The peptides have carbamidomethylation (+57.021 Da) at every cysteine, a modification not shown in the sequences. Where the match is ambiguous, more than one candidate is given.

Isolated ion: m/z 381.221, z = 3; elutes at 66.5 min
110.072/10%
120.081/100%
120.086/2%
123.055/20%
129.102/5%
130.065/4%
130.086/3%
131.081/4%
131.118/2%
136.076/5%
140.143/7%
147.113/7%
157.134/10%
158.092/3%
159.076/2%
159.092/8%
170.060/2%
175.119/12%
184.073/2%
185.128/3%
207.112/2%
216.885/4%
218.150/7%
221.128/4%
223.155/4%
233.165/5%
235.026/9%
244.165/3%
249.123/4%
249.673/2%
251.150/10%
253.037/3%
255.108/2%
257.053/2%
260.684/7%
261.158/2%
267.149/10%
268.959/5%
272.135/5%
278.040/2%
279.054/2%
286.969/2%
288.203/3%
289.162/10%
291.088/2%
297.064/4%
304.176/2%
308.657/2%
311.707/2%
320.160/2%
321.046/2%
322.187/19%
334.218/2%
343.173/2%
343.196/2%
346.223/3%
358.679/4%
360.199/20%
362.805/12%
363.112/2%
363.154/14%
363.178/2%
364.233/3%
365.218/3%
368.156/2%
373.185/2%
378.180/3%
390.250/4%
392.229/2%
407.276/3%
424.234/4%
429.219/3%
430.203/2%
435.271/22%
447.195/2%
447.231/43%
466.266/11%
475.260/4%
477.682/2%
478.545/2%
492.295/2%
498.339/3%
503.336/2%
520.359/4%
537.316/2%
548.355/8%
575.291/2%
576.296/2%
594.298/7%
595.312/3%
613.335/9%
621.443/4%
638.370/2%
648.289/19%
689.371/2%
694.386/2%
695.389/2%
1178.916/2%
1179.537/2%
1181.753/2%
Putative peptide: AIHLLFSANR
Est. probability: 0.99
Other contenders: none found
Mods: none; Chemical formula: C52H84N16O13; Protein: Thymidylate kinase (A0A0F7SFT8); Position in protein: 81-90; Protein's organism: Phaffia rhodozyma; Precursor neutral mass: 1140.641 Da
Ions assigned:
immonium F: 120.081
y4: 447.231
b4: 435.271
y3: 360.199
b3: 322.187
y1: 175.119
immonium H: 110.072
y2: 289.162
internal IH: 251.150
a2: 157.134
b5: 548.355
y5: 594.298
internal LF-CO: 233.165
y2-NH3: 272.135
internal IH-CO: 223.155
internal SA-CO: 131.081
a5: 520.359
y4-H2O: 429.219
a4: 407.276
internal IHL: 364.233
b2: 185.128
y1-NH3: 158.092
y6-H2O: 689.371
internal SA: 159.076
b3-H2O: 304.176
y4-NH3: 430.203
y3-NH3: 343.173
internal LF: 261.158

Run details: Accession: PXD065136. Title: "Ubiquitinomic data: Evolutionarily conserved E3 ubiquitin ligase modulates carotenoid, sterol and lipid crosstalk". This sample is of Phaffia rhodozyma origin. The protein sample was treated with trypsin for digestion. Instrument: Q Exactive HF-X; fragmentation: HCD.